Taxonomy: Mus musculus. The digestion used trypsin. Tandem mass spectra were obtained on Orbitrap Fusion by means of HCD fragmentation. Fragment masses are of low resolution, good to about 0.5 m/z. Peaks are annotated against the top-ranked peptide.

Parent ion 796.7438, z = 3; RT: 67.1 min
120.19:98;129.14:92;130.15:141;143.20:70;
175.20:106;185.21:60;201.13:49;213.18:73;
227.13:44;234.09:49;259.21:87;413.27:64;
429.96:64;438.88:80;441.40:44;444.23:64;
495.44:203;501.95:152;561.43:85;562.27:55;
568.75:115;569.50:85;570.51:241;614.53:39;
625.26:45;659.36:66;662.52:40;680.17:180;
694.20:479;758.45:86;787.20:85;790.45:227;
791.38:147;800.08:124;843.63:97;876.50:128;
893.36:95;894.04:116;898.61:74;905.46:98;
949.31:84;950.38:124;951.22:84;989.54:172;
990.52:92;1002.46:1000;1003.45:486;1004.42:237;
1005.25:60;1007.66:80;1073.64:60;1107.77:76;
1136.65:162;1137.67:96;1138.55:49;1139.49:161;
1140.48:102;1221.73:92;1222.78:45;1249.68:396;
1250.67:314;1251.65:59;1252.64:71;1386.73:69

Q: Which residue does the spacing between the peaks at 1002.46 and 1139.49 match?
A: gap=137.03; residue=histidine (H); residue mass=137.06

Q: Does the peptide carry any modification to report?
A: No modification to report.

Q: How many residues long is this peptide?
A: Length: 22 residues.

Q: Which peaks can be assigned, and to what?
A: 175.20 y1 +R, 659.36 y7, 790.45 y8 +M, 905.46 y9 +D, 1002.46 y10 +P, 501.95 y10²⁺, 1139.49 y11 +H, 570.51 y11²⁺, 1252.64 y12 +L, 898.61 y17²⁺, 876.50 b8, 438.88 b8²⁺, 989.54 b9 +L, 1136.65 b10 +F, 568.75 b10²⁺, 1249.68 b11 +L, 625.26 b11²⁺, 1386.73 b12 +H, 694.20 b12²⁺, 800.08 b14²⁺ +PD, 894.04 b16²⁺ +MG, 950.38 b17²⁺ +I, 1007.66 b19²⁺ +GG, 1107.77 b21²⁺ +AE, 227.13 b2-NH3, 495.44 b9²⁺ or b13³⁺, 120.19 F immonium, 791.38 y8 13C, 990.52 b9 13C, 1003.45 y10 13C, 1137.67 b10 13C, 1140.48 y11 13C, 1250.67 b11 13C

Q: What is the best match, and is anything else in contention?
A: SRVYSPSVLFLHPDMGIGGAER (prob. 99%)